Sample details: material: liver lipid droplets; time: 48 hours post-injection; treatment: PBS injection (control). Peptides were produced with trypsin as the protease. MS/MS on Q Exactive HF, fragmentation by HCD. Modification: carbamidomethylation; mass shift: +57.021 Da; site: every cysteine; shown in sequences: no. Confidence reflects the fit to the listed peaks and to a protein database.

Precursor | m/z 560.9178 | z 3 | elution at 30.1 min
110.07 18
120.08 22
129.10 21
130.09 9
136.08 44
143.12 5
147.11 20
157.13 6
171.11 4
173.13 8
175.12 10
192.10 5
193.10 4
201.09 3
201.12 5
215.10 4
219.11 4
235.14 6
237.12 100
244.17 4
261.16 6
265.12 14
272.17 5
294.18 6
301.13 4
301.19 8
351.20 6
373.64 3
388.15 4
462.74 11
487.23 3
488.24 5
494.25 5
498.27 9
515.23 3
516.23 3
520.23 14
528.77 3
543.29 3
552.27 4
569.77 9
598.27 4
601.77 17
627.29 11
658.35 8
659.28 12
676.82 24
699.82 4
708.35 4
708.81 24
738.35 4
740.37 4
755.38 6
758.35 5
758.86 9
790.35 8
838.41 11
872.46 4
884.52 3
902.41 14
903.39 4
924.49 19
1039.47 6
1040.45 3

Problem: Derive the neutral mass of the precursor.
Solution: The expression (m/z − 1.00728) × 3 evaluates to 1679.732 Da.

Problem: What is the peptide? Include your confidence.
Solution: TYVDYHM(+15.99)QEFGFK, high

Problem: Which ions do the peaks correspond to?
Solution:
- imm. H, 110.07
- imm. F, 120.08
- y1-H2O, 129.10
- y1-NH3, 130.09
- imm. Y, 136.08
- y1, 147.11
- int. VD, 215.10
- a2, 237.12
- b2, 265.12
- y2, 294.18
- int. YH, 301.13
- y3, 351.20
- y8-CH4SO^2, 488.24
- y4, 498.27
- y8^2, 520.23
- y9-CH4SO^2, 569.77
- y9^2, 601.77
- y10-CH4SO^2, 627.29
- y10^2, 659.28
- y11-CH4SO^2, 676.82
- y11-H2O^2, 699.82
- y11^2, 708.81
- y6-NH3, 738.35
- y6, 755.38
- y12-CH4SO^2, 758.35
- y12^2, 790.35
- y7-CH4SO, 838.41
- y7, 902.41
- y8, 1039.47

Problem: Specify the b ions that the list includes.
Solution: b2.

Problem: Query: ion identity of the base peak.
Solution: m/z 237.12 is labelled a2, which refers to the first 2 residues (TY), charge 1+, minus CO.

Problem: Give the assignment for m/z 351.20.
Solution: At m/z 351.20 the ion is y3, which denotes the last 3 residues (GFK), charge 1+.